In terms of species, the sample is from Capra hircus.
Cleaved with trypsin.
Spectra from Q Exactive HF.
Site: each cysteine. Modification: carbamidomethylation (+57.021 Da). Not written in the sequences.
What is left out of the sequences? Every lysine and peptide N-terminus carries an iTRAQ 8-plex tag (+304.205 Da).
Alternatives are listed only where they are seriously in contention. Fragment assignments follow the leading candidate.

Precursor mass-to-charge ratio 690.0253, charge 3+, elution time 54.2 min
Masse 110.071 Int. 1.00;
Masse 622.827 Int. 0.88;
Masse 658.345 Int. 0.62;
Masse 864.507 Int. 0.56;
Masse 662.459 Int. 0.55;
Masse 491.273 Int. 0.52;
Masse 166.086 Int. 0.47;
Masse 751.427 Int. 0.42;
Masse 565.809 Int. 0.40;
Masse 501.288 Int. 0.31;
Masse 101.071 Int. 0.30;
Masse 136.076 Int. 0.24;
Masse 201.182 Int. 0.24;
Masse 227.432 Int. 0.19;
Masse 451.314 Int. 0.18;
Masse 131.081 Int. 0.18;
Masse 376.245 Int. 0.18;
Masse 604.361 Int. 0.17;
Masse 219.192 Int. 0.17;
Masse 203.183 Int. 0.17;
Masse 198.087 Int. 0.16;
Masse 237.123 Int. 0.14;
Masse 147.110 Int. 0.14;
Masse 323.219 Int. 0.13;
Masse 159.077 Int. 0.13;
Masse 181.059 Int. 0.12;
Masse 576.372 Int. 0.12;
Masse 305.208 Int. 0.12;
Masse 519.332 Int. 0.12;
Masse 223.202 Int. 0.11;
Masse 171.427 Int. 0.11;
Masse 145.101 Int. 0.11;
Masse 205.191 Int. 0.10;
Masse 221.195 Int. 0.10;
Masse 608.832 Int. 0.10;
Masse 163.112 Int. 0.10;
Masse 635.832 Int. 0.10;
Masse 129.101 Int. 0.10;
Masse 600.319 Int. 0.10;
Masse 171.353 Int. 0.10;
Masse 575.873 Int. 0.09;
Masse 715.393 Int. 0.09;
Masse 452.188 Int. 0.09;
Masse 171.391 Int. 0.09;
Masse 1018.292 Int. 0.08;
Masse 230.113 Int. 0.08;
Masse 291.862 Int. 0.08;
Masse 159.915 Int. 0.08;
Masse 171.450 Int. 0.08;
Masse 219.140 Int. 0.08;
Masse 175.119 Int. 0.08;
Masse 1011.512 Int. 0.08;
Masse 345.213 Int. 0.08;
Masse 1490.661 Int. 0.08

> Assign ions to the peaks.
110.071 = immonium H, 622.827 = b_8++, 658.345 = b_9++, 864.507 = b_5, 491.273 = b_2, 166.086 = y_1, 751.427 = b_4, 565.809 = b_7++, 501.288 = b_6++, 101.071 = immonium Q, 131.081 = int SA-CO, 376.245 = b_1, 604.361 = b_3, 237.123 = y_2, 159.077 = int SA, 576.372 = a_3, 452.188 = int HENA, 230.113 = int TQ

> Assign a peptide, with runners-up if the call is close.
ADIFLHENALSTQSAF 99%

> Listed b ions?
b1, b2, b3, b4, b5, b6, b7, b8 and b9.

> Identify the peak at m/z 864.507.
mz=864.507; ion=b_5; description=the first 5 residues (ADIFL), charge 1+